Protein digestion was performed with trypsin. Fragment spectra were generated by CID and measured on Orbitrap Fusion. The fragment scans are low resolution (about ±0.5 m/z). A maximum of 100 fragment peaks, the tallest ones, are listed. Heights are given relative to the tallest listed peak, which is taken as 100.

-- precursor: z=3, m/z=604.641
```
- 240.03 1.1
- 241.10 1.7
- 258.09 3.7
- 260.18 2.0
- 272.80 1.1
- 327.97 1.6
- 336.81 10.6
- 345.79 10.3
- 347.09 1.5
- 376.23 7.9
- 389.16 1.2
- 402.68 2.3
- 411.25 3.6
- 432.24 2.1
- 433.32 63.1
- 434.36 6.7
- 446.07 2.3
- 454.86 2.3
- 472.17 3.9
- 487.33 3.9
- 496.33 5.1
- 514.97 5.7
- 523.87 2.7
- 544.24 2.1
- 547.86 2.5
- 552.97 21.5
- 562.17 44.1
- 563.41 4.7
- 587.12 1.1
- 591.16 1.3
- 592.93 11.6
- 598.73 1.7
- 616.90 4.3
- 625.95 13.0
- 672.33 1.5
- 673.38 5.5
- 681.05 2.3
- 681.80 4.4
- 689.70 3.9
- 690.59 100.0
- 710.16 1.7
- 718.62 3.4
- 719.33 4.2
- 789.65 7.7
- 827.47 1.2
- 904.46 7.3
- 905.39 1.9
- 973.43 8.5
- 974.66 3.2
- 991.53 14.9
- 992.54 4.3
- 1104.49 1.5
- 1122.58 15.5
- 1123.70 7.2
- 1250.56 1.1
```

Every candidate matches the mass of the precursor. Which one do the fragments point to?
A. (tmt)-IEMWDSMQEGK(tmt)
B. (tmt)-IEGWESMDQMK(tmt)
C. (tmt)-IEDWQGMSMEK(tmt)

A ((tmt)-IEMWDSMQEGK(tmt)). For the b and y ions, the match counts are 13 for A, 2 for B and 3 for C.

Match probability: 99%
Peak labels: 336.81 [y4-H2O++], 345.79 [y4++], 376.23 [y1], 411.25 [y5++], 433.32 [y2], 434.36 [y2 M+1], 454.86 [y6++], 472.17 [b2], 487.33 [b6-H2O++], 496.33 [b6++], 552.97 [b7-H2O++], 562.17 [y3 or b7++], 616.90 [b8-H2O++], 625.95 [b8++], 673.38 [y4-NH3], 690.59 [b9++ or y4], 904.46 [b5], 905.39 [b5 M+1], 973.43 [b6-H2O], 991.53 [b6], 992.54 [b6 M+1], 1122.58 [b7], 1123.70 [b7 M+1], 1250.56 [b8]